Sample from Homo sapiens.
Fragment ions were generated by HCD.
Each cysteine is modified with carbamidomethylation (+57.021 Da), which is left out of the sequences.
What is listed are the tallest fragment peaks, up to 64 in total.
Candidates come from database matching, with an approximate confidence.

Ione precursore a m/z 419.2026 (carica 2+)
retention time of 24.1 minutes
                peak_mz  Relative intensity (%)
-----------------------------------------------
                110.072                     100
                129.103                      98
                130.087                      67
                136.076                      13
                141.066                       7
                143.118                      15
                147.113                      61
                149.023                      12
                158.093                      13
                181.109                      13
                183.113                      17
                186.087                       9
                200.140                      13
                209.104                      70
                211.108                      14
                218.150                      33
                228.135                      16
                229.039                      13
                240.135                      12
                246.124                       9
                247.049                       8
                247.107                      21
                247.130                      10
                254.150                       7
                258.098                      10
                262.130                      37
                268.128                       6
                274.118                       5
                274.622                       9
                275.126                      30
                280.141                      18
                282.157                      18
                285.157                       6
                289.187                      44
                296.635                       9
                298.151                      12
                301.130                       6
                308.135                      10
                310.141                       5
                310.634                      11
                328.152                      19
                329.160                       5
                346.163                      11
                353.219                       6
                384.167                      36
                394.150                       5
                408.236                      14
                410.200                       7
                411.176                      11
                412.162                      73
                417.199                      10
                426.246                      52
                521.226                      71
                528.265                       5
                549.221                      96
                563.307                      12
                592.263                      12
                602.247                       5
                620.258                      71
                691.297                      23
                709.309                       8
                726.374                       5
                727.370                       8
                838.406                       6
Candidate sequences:
- [-17.0265]-QYHHAAK - very high
Mods: cyclisation to pyroglutamate on the N-terminus; Elemental formula: C38H52N12O10; Precursor error: -2.7 ppm; Intensity explained: 77%; Bonds covered: 6 of 6; Precursor neutral mass: 836.391 Da
Fragment annotation: immonium H 110.072, y1-H2O+ 129.103, b4+ 549.221, b3+ 412.162, a4+ 521.226, b5+ 620.258, internal HA 209.104, y1-NH3+ 130.087, y1+ 147.113, y4+ 426.246, y3+ 289.187, a3+ 384.167, y2+ 218.150, internal HH 275.126, b6+ 691.297, a2+ 247.107, internal HAA 280.141, y5++ 282.157, y4-H2O+ 408.236, y2-H2O+ 200.140, immonium Y 136.076, internal HA-CO 181.109, y5+ 563.307, a5+ 592.263, b5++ 310.634, internal HHA 346.163, internal HH-CO 247.130, internal HHAA 417.199, prec-H2O++ 410.200, internal YH 301.130, b3-H2O+ 394.150, b5-H2O+ 602.247, y6+ 726.374